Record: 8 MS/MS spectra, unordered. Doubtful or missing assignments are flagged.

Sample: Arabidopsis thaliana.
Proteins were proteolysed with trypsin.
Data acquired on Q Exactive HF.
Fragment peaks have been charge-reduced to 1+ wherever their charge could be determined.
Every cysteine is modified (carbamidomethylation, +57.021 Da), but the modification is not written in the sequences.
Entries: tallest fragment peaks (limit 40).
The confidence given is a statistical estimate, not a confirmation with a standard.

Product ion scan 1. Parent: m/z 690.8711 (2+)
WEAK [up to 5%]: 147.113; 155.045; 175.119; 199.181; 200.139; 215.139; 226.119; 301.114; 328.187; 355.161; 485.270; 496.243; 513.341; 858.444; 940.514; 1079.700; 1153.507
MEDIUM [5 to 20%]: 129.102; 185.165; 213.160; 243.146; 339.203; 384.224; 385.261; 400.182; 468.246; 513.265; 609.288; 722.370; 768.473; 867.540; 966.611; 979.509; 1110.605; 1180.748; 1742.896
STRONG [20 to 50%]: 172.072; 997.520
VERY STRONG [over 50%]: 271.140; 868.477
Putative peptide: GNVLEPE[-18.0106]GTIEIK [outside chance]; or GNVLEPEGTIE[-18.0106]IK [outside chance]; or GNVLEPEGT[-18.0106]IEIK [outside chance]
Annotated peaks, assuming the first:
ion	m/z
y1-H2O	129.10
y1	147.11
b2-NH3	155.05
b2	172.07
int VL-CO	185.17
int VL	213.16
int TI	215.14
a3	243.15
b3	271.14
b4	384.22
a5	485.27
b5-NH3	496.24
b5	513.27
int PE[-18.0106]GTIE	609.29
y8	868.48
y9-H2O	979.51
y9	997.52
y10	1110.61

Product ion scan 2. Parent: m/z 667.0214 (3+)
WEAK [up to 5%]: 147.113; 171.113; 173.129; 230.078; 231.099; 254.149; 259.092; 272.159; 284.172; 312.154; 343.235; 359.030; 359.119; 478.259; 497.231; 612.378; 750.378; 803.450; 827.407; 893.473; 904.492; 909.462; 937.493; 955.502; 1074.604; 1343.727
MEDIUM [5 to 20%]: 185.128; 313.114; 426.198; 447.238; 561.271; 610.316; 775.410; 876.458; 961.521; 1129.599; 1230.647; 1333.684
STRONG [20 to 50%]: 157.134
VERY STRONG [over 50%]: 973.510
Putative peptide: ALNDT[+27.9949]IITGVPTTINYHK [uncertain]; or [+27.9949]-ALNDTIITGVPTTINYHK [outside chance]
Annotated peaks, assuming the first:
ion	m/z
y1	147.11
a2	157.13
b2	185.13
int ND	230.08
int GVP	254.15
int ITG	272.16
y2	284.17
int NDT[+27.9949]	359.12
y3	447.24
y6	775.41
y7	876.46
b9-H2O	909.46
y8-H2O	955.50
y8	973.51
y10	1129.60
y11	1230.65
y12	1343.73

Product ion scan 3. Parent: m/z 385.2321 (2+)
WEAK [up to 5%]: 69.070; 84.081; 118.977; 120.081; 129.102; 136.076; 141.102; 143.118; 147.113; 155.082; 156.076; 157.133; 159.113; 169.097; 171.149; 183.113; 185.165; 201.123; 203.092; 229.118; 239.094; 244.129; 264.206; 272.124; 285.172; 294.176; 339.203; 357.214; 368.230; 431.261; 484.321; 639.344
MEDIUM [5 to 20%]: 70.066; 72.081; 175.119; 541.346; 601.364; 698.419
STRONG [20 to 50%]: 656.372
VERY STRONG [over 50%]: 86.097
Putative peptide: APGILE[+14.0157]R [probable]
Precursor mass error: +0.3 ppm
Annotated peaks:
ion	m/z
Imm-P	70.07
Imm-L/I	86.10
a2	141.10
int PG	155.08
b2	169.10
y1	175.12
b4	339.20
y3	431.26
y5	601.36
y6	698.42

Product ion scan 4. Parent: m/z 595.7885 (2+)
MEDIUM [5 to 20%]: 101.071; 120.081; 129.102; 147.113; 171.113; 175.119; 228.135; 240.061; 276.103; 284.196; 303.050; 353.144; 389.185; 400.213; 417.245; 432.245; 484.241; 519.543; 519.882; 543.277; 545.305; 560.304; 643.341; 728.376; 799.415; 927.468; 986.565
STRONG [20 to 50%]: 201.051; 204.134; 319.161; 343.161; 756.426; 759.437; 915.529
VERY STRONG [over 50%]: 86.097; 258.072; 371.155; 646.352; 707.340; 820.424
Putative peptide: [+27.9949]-DGGLLM[+15.9949]QLDGK [probable]
Precursor mass error: -2.0 ppm
Annotated peaks:
ion	m/z
Imm-L/I	86.10
Imm-Q	101.07
y1-H2O	129.10
y1	147.11
int GL	171.11
b2	201.05
y2	204.13
int GGL	228.14
b3-H2O	240.06
b3	258.07
int M[+15.9949]Q	276.10
int GLL	284.20
y3	319.16
a4	343.16
b4-H2O	353.14
b4	371.16
int LM[+15.9949]Q	389.19
y4	432.25
b5	484.24
y5-NH3	543.28
y5	560.30
y6-CH4SO	643.34
y6	707.34
y7-CH4SO	756.43
y7	820.42

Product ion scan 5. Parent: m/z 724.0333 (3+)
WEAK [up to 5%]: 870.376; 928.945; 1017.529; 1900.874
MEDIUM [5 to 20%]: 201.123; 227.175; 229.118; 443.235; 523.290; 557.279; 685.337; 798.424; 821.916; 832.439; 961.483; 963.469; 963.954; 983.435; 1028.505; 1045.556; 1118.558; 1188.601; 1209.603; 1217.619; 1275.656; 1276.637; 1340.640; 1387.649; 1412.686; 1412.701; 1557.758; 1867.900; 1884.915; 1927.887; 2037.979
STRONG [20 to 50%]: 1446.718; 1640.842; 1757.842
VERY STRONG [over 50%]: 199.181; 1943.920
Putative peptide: IGNNEPSELAIHENAYGLAR isolated at M+2 [outside chance]; or IGNN[+0.9840]EPSELAIHENAYGLAR isolated at M+1 [outside chance]
Annotated peaks, assuming the first:
ion	m/z
b12	1275.66
b13-NH3	1387.65
y15	1640.84
y19-NH3	2037.98

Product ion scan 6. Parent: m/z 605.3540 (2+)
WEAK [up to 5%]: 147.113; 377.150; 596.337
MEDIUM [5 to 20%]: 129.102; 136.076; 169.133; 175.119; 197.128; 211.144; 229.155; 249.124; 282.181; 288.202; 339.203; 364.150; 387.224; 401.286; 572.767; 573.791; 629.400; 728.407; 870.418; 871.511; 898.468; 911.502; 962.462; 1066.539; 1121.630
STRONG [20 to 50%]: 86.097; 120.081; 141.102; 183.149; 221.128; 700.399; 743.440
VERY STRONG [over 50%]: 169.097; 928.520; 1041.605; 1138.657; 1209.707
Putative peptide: APLGQNT[+27.9949]VLLR [probable]
Precursor mass error: +4.7 ppm
Annotated peaks:
ion	m/z
Imm-L/I	86.10
a2	141.10
b2	169.10
y1	175.12
int PL-CO	183.15
int PL	211.14
b3	282.18
y2	288.20
b4	339.20
y3	401.29
y5	629.40
y6	743.44
y8-NH3	911.50
y8	928.52
y9	1041.61
y10-NH3	1121.63
y10	1138.66

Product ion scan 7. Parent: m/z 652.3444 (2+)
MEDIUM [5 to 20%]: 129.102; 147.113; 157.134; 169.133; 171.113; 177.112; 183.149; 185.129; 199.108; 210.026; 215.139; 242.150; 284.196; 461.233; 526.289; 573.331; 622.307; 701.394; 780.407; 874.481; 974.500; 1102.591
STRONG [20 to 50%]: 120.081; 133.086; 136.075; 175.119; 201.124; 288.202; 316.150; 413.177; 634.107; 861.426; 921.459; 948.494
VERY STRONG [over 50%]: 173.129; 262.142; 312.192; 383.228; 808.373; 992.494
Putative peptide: [+27.9949]-GLLALGEYFHR [favoured]
Annotated peaks:
ion	m/z
Imm-F	120.08
Imm-Y	136.08
int LA-CO	157.13
a2	171.11
y1	175.12
int LA	185.13
b2	199.11
int ALG	242.15
a3	284.20
b3	312.19
b4	383.23
y7++	461.23
y4	622.31
y6	808.37
y7	921.46
b9-H2O	974.50

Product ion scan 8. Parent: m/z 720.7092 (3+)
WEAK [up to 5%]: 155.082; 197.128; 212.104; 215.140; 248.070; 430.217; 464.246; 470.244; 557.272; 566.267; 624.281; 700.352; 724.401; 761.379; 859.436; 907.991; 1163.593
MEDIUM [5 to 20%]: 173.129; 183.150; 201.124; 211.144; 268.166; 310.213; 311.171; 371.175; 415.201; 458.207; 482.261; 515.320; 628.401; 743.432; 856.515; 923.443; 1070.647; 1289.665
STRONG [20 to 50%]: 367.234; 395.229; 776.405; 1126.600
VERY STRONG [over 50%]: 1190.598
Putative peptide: QIGISCPIVPGIM[+15.9949]PINNYR isolated at M+2 [uncertain]; or Q[+0.9840]IGISCPIVPGIM[+15.9949]PINNYR isolated at M+1 [outside chance]
Annotated peaks, assuming the first:
ion	m/z
int PG	155.08
int IS-CO	173.13
int PI-CO	183.15
int VP	197.13
int IS	201.12
int PI	211.14
int SC	248.07
int PGI	268.17
int PIV	310.21
int IVPG	367.23
int CPI	371.18
b4-NH3	395.23
int PGIM[+15.9949]	415.20
int ISCP	458.21
int CPIV	470.24
b5-NH3	482.26
y4	566.27
y6	776.41
y7	923.44
y10-CH4SO	1126.60
y10	1190.60
y11	1289.67